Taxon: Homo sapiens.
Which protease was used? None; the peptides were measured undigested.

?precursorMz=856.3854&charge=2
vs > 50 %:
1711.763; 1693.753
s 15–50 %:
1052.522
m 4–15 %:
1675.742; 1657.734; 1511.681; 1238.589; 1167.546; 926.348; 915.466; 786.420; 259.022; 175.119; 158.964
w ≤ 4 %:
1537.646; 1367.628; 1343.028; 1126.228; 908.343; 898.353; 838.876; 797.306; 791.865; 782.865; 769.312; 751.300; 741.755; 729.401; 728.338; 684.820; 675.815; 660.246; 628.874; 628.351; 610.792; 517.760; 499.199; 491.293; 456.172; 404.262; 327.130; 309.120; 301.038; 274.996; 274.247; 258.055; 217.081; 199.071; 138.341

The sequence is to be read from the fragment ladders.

Precursor record: m/z 856.3854 | charge 2+ | neutral mass 1710.756 Da.

y ladder as read from the C-terminus, with water plus a proton (19.018) as the base:
y1 175.119: +156.101 = R
y3 404.262: +229.143 = possibly K + T (order not shown)
y4 491.293: +87.031 = S
y5 628.351: +137.058 = H
y6 729.401: +101.050 = T
y7 786.420: +57.019 = G
y8 915.466: +129.046 = E
y9 1052.522: +137.056 = H
y10 1167.546: +115.024 = D
y11 1238.589: +71.043 = A
y12 1367.628: +129.039 = E
y14 1511.681: +144.053 = possibly G + S (order not shown)
Last y ion to MH+: 200.08 = possibly A + E (order not shown)

b series, N-terminal residue first, counted from a proton (1.007):
b? 660.246: +659.239 = an open gap
b? 797.306: +137.060 = H
b? 926.348: +129.042 = E
b? 1537.646: +611.298 = an open gap
Subtract the last b ion from the whole peptide (MH+, less water): 156.11 = R

Reading, N- to C-terminus: (200.08 Da)(144.053 Da)EADHEGTHS(229.143 Da)R (unresolved stretches are given as masses).

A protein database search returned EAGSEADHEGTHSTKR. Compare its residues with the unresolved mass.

Gap 200.08 -> EA (200.080)
Gap 144.053 -> GS (144.053)
Gap 229.143 -> TK (229.143)
Whole peptide: calculated 1710.756 Da, measured 1710.756.

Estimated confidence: 99%
Assignments:
175.119	y(1) +R
404.262	y(3) +TK
491.293	y(4) +S
628.351	y(5) +H
729.401	y(6) +T
786.420	y(7) +G
915.466	y(8) +E
1052.522	y(9) +H
1167.546	y(10) +D
1238.589	y(11) +A
1367.628	y(12) +E
1511.681	y(14) +GS
791.865	y(15)^2 +A
660.246	b(7)
797.306	b(8) +H
926.348	b(9) +E
1537.646	b(15)
517.760	y(9)-H2O^2
610.792	y(11)-H2O^2
782.865	y(15)-H2O^2
327.130	b(4)-H2O
456.172	b(5)-H2O
908.343	b(9)-H2O
769.312	a(8)
898.353	a(9)
1711.763	p